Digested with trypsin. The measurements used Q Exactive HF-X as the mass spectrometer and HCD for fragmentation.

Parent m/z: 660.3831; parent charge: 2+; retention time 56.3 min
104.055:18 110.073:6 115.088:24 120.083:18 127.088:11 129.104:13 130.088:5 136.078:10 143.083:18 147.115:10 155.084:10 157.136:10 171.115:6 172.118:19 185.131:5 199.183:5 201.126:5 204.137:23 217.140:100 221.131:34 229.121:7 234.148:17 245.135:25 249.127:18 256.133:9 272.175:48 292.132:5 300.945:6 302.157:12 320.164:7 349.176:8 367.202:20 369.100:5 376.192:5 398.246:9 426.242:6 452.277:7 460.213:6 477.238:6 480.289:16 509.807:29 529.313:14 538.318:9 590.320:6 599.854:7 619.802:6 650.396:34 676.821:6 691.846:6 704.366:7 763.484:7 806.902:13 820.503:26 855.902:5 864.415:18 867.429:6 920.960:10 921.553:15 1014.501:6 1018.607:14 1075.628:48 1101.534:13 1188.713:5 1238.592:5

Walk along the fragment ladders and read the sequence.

The precursor, m/z 660.3831 with charge state 2+, has neutral mass 1318.752 Da.

Series: y; read from: C-terminus; start: water plus a proton (19.018):
y1 147.115: +128.097 = K
y2 204.137: +57.022 = G
y3 367.202: +163.065 = Y
y4 480.289: +113.087 = L/I
y6 650.396: +170.107 = a gap that could be A + V, or G + L/I
y7 763.484: +113.088 = L/I
y8 820.503: +57.019 = G
y9 921.553: +101.050 = T
y10 1018.607: +97.054 = P
y11 1075.628: +57.021 = G
y12 1188.713: +113.085 = L/I
From the final y ion to the whole peptide (MH+): 131.05 = M

Beginning at a proton (1.007), read the b ions from the N-terminus:
b2 245.135: +244.128 = a gap that could be F + P, or L/I + M
b3 302.157: +57.022 = G

Reading, N- to C-terminus: MLGPTGL<170.107>LYGK (unresolved stretches are given as masses). Read L as L or I.

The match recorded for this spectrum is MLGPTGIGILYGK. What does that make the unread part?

Gap 170.107 -> GI (170.106)
Its calculated mass is 1318.732 Da, and the precursor gives 1318.752.

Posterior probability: 99%
Peak annotations: 104.055 imm(M); 127.088 internal-GP-CO; 129.104 y1-H2O; 130.088 y1-NH3; 136.078 imm(Y); 147.115 y1; 155.084 internal-GP; 171.115 internal-LG; 204.137 y2; 217.140 a2; 245.135 b2; 256.133 internal-GPT; 302.157 b3; 367.202 y3; 426.242 internal-PTGIG; 452.277 y9-H2O^2; 480.289 y4; 509.807 y10^2; 529.313 y11-H2O^2; 538.318 y11^2; 650.396 y6; 763.484 y7; 820.503 y8; 921.553 y9; 1018.607 y10; 1075.628 y11; 1188.713 y12